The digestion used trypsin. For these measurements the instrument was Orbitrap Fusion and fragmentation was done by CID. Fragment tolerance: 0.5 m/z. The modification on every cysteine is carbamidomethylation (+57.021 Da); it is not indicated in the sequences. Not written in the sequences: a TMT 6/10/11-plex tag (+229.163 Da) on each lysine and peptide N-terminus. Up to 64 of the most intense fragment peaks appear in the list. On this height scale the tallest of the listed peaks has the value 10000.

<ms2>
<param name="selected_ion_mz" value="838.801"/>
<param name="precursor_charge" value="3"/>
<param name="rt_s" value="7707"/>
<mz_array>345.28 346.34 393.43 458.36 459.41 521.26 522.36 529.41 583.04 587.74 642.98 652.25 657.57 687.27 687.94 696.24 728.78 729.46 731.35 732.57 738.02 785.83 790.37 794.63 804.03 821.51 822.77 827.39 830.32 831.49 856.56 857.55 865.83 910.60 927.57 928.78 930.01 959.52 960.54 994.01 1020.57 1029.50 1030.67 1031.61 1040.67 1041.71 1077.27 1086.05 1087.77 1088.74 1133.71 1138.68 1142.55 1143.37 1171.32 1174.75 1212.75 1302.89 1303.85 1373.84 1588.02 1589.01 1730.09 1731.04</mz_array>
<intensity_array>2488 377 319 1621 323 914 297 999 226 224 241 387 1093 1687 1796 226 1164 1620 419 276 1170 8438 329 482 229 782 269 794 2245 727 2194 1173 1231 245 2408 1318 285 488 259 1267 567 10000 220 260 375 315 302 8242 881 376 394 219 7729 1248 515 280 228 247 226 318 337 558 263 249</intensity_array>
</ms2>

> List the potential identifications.
YQPLVEQSQATLAAQQAILGR (confident, 99%)

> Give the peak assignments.
345.28 y3 | 458.36 y4 | 459.41 y4 13C | 521.26 b2 | 522.36 b2 13C | 529.41 y5 | 657.57 y6 | 687.27 b10^2 | 731.35 b4 | 738.02 b11^2 | 785.83 b12-H2O^2 or y7 | 794.63 b12^2 | 830.32 b13^2 or b5 | 856.56 y8 | 857.55 y8 13C | 865.83 b14^2 | 910.60 y9-NH3 | 927.57 y9 | 959.52 b6 | 960.54 b6 13C | 994.01 b16^2 | 1029.50 b17^2 | 1040.67 y10 | 1041.71 y10 13C | 1086.05 b18^2 | 1087.77 b7 | 1088.74 b7 13C | 1142.55 b19^2 | 1174.75 b8 | 1212.75 y12 | 1302.89 b9 | 1303.85 b9 13C | 1373.84 b10 | 1588.02 b12 | 1730.09 b14 | 1731.04 b14 13C

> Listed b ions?
b2, b4, b6, b7, b8, b9, b10, b11, b12, b14, b16, b17, b18 and b19.